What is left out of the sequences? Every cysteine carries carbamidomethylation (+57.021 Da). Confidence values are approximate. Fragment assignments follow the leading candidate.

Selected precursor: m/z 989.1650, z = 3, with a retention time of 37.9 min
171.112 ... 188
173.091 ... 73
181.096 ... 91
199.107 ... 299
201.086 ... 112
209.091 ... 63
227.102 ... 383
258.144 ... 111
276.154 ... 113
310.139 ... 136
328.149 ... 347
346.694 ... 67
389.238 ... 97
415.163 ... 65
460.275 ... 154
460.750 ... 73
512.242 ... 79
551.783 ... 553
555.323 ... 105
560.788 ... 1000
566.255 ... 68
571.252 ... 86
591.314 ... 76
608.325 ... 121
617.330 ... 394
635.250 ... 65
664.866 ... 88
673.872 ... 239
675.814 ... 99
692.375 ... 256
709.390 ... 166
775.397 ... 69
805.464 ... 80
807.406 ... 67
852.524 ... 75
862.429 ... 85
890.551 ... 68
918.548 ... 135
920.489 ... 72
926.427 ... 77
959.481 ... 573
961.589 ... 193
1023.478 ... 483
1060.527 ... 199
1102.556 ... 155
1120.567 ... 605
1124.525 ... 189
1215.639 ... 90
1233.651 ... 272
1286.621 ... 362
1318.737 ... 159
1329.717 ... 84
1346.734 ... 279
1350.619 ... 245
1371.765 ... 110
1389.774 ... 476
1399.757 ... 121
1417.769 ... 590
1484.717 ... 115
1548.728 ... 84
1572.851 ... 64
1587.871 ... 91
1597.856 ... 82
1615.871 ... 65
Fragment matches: 171.112 internal-GL; 173.091 a(2); 181.096 internal-PT-H2O; 199.107 internal-PT; 201.086 b(2); 209.091 internal-PE-H2O; 227.102 internal-PE; 258.144 y(2)-H2O; 276.154 y(2); 310.139 internal-TPE-H2O; 328.149 internal-TPE; 389.238 y(3); 460.275 y(4); 512.242 y(9)^2; 551.783 b(10)-H2O^2; 560.788 b(10)^2; 566.255 b(5); 591.314 y(5); 608.325 b(11)-H2O^2; 617.330 b(11)^2; 635.250 internal-PSM(+15.99)TMA; 664.866 b(12)-H2O^2; 673.872 b(12)^2; 675.814 y(12)^2; 709.390 b(13)^2; 775.397 y(7)-CH4SO; 862.429 y(8)-CH4SO; 926.427 y(8); 959.481 y(9)-CH4SO; 1023.478 y(9); 1060.527 y(10)-CH4SO; 1102.556 b(10)-H2O; 1120.567 b(10); 1124.525 y(10); 1215.639 b(11)-H2O; 1233.651 b(11); 1286.621 y(12)-CH4SO; 1318.737 a(12); 1329.717 b(12)-NH3; 1346.734 b(12); 1350.619 y(12); 1389.774 a(13); 1399.757 b(13)-H2O; 1417.769 b(13); 1484.717 y(14)-CH4SO; 1548.728 y(14); 1587.871 a(15); 1597.856 b(15)-H2O; 1615.871 b(15)
Ranked matches: {"EALDHGLRIDILAPTPETPSM(+15.99)TMALEK": "strong, 90%", "EALDHGLRIDILAPTPETPSMTM(+15.99)ALEK": "very weak, 10%"}
Elemental formula: C128H213N33O43S2
Precursor mass error: -6.9 ppm
Matched intensity: 88%
Bond coverage: 14 of 26
From protein: Uroporphyrinogen-III synthase (Fjoh_0556, A5FMI7)
Residues: 214-240
Organism: Flavobacterium johnsoniae
Precursor neutral mass: 2964.473 Da
Stretches of unproven order: E1-A2, L3-H5, G6-D10, P14-T15, P16-E17, S20-T22, E26-K27

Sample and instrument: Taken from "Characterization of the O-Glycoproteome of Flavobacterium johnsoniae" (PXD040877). The origin of the sample is Flavobacterium johnsoniae UW101. Sample conditions: strain: UW101; material: soluble fraction; extract: SDS-PAGE gel bands, trypsin digest. enzyme=trypsin. Spectra from Orbitrap Fusion Lumos.